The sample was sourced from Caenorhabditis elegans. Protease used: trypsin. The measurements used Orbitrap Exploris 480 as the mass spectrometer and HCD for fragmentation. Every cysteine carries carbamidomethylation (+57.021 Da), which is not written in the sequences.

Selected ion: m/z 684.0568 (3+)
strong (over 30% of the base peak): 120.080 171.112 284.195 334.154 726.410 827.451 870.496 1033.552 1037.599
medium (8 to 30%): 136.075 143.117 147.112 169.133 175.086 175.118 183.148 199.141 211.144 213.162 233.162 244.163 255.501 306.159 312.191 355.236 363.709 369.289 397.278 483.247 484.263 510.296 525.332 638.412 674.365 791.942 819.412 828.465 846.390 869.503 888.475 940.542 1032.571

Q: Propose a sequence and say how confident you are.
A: AVLLAGLGSSGSPITPSANLPK
Estimated confidence: high, 99%

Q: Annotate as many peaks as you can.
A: 143.12 a2, 147.11 y1, 171.11 b2, 183.15 PI-CO internal, 211.14 PI internal, 244.16 y2, 284.20 b3, 312.19 PIT internal, 363.71 y7 2+, 397.28 b4, 510.30 y10-H2O 2+, 525.33 b6, 638.41 b7, 726.41 y7, 827.45 y8, 869.50 b10, 940.54 y9, 1037.60 y10

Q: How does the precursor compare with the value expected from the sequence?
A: That is an error of +0.8 ppm, since the calculated m/z is 684.0563.

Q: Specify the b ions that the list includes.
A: b2, b3, b4, b6, b7 and b10.

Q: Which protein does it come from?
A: Transcription-associated protein 1 (trr-1, G5EEV2), residues 1017 to 1038.